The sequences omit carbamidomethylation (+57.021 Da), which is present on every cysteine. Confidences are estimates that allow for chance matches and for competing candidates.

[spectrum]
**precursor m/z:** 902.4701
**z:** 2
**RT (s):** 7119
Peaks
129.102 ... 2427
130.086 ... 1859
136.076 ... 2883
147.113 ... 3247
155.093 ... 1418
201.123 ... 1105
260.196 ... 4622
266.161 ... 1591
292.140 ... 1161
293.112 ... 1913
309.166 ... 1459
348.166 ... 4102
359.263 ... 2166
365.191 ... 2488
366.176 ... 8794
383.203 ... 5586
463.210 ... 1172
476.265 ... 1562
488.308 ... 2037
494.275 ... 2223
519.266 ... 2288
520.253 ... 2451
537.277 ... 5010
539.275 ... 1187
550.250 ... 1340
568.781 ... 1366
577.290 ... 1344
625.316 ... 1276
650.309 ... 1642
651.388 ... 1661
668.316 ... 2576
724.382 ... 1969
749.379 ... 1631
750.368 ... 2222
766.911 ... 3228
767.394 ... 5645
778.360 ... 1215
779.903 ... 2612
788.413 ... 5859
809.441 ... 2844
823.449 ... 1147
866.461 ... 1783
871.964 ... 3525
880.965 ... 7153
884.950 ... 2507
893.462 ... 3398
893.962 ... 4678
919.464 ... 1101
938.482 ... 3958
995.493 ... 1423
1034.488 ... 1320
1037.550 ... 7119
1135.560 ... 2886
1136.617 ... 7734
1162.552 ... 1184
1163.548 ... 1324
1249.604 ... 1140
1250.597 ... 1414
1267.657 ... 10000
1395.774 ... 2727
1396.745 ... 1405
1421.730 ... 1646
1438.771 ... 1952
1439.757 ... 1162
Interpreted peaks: y1-H2O 129.102, y1-NH3 130.086, imm. Y 136.076, y1 147.113, a2 201.123, y2 260.196, int. YE 293.112, int. HK(carb) 309.166, b3-H2O 348.166, y3 359.263, b3 366.176, y4 488.308, b4-H2O 519.266, b4-NH3 520.253, b4 537.277, int. VHK(carb)M 539.275, b10 2+ 577.290, b5-H2O 650.309, b5 668.316, b6-H2O 749.379, y13-NH3 2+ 779.903, y13 2+ 788.413, y7 809.441, b7 866.461, p-H2O 2+ 893.462, p-NH3 2+ 893.962, y8 938.482, b8 995.493, y9 1037.550, b10-H2O 1135.560, y10 1136.617, y11 1267.657, y12-NH3 1421.730, y12 1438.771
Top hit: EVHK(carb)MVVESAYEVIK
P(correct): 0.98
Modifications: carbamylation on K4 | Formula: C80H130N20O25S | Calculated mass: 1802.9237 Da | Matched intensity: 64% | Taxon: Homo sapiens | Precursor neutral mass: 1802.926 Da

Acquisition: Taxon: Homo sapiens. Sample conditions: strain: LoVo. The enzyme used for digestion was trypsin. Fragmentation was done with HCD.